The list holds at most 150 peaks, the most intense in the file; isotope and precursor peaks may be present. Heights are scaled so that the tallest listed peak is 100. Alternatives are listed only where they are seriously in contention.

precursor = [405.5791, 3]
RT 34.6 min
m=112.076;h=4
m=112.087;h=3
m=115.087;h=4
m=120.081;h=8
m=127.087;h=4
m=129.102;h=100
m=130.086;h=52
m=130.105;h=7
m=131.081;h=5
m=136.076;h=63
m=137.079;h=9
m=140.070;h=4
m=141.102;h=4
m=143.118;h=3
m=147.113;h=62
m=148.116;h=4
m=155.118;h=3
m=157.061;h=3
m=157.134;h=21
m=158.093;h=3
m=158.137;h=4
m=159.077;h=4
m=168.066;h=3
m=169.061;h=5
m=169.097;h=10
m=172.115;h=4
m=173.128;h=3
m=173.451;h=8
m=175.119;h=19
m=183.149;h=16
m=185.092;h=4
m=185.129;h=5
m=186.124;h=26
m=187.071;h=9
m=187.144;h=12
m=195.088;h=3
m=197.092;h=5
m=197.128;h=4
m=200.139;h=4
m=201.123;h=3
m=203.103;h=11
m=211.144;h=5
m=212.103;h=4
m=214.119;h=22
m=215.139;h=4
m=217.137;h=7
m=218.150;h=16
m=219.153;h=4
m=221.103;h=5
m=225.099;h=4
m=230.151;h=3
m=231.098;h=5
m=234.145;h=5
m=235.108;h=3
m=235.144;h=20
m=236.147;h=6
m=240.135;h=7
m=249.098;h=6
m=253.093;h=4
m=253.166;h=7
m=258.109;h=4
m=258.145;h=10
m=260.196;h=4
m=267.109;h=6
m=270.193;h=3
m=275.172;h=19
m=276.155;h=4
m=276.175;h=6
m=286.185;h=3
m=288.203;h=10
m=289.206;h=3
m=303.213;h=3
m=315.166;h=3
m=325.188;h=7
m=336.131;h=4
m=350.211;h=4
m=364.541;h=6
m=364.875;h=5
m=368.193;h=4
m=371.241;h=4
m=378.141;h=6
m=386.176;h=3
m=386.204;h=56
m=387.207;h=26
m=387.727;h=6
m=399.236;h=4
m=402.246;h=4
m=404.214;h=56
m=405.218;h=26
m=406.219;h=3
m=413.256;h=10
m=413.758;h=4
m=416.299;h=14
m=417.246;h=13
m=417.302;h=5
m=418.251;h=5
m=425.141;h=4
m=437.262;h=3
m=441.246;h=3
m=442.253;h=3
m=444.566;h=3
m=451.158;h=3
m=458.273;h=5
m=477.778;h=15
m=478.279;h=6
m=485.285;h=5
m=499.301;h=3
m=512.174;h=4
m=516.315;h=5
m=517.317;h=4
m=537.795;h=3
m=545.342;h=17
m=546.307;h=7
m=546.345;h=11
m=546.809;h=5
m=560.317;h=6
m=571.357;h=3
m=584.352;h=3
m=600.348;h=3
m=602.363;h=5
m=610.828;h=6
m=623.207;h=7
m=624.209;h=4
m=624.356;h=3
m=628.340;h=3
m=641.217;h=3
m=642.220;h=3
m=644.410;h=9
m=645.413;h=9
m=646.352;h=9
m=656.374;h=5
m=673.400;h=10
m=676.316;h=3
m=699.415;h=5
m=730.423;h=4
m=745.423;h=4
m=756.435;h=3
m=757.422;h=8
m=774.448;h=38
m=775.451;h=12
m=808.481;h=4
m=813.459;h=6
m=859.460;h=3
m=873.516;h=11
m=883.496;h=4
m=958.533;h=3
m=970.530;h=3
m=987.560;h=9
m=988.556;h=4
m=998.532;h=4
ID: KVNVTLRQEK
Conf.: confident
Runners-up: none
Formula: C52H95N17O16 | Error: +1.0 ppm | Share of listed intensity explained: 35% | Cleavages seen: 7 of 9 | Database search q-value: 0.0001 | From protein: Probable dual-specificity RNA methyltransferase RlmN (rlmN, Q8RFZ9) | Location: 329-338 | Measured neutral mass: 1213.715 Da | Order not shown by the fragments: K1-V2, R7-Q8
Interpreted peaks:
129.102,y1-H2O
147.113,y1
386.204,y3-H2O
130.086,y1-NH3
774.448,y6
387.207,y3-H2O iso1
775.451,y6 iso1
873.516,y7
673.400,y5
258.145,y2-H2O
987.560,y8
757.422,y6-NH3
130.105,y1-H2O iso1
325.188,b3-NH3
387.727,y6 2+
560.317,y4
211.144,b2-NH3
656.374,y5-NH3
988.556,y8 iso1
276.155,y2
148.116,y1 iso1
371.241,internal-TLR
499.301,internal-TLRQ
756.435,y6-H2O
315.166,internal-NVT
112.087,R-NH3 immonium
970.530,y8-NH3
437.262,y7 2+

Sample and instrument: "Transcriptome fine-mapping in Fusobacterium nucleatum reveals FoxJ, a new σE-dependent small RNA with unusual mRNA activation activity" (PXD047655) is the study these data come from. The sample is from Fusobacterium nucleatum subsp. nucleatum ATCC 23726. Sample conditions: strain: ATCC 23726; material: cells; genome: NZ_CP028109.1. Protease: trypsin. Instrument used: Orbitrap Fusion. Fragmentation used: HCD.